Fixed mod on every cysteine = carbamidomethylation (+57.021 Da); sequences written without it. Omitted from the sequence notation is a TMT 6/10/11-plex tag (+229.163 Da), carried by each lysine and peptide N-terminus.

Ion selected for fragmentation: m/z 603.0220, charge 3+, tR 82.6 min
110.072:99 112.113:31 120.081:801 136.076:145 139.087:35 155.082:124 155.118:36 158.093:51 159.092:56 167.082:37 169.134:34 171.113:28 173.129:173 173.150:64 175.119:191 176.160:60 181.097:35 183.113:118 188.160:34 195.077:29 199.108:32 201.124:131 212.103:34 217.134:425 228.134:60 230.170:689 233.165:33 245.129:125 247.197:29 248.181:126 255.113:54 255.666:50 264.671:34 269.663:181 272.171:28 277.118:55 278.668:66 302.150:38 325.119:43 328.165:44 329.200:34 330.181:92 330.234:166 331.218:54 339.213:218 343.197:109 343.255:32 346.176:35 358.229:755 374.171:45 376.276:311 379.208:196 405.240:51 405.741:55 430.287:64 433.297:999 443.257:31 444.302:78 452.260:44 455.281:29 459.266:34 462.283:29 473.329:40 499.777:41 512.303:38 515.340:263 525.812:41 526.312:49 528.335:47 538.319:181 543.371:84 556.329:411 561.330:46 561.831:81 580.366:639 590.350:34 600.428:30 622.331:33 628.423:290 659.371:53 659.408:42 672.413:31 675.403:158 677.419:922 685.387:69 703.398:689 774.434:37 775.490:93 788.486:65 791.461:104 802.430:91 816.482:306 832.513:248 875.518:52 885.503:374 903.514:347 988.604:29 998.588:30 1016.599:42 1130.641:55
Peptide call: QPTFLSLNPFGK [99%]
Modifications: only the fixed ones
Calculated mass: 1806.0446 Da
Error: -0.2 ppm
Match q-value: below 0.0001
Source protein: Glutathione S-transferase (Synpcc7942_1256, Q31NT3)
Location: 40-51
Protein's organism: Synechococcus elongatus
Measured neutral mass: 1806.044 Da
Residues the ladder does not order: none
Identified fragments:
mz,ion
376.276,y1
433.297,y2
580.366,y3
677.419,y4
339.213,y4++
791.461,y5
358.229,b1
455.281,b2
556.329,b3
703.398,b4
816.482,b5
903.514,b6
1016.599,b7
1130.641,b8
659.408,y4-H2O
774.434,y5-NH3
538.319,b3-H2O
685.387,b4-H2O
885.503,b6-H2O
998.588,b7-H2O
330.234,a1
528.335,a3
675.403,a4
788.486,a5
875.518,a6
988.604,a7
171.113,internal PT-CO
173.129,internal LS-CO
181.097,internal PT-H2O
183.113,internal LS-H2O
199.108,internal PT
201.124,internal LS
212.103,internal NP
217.134,internal PF-CO
228.134,internal LN
245.129,internal PF
302.150,internal PFG
328.165,internal PTF-H2O
346.176,internal PTF
120.081,immonium F
230.170,whole tag

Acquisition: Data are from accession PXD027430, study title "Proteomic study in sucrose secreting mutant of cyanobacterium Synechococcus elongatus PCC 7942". The sample originates from Synechococcus elongatus PCC 7942 = FACHB-805. Sample details: strain: PCC 7942. The proteins were cleaved with trypsin. Spectra were acquired on Q Exactive HF.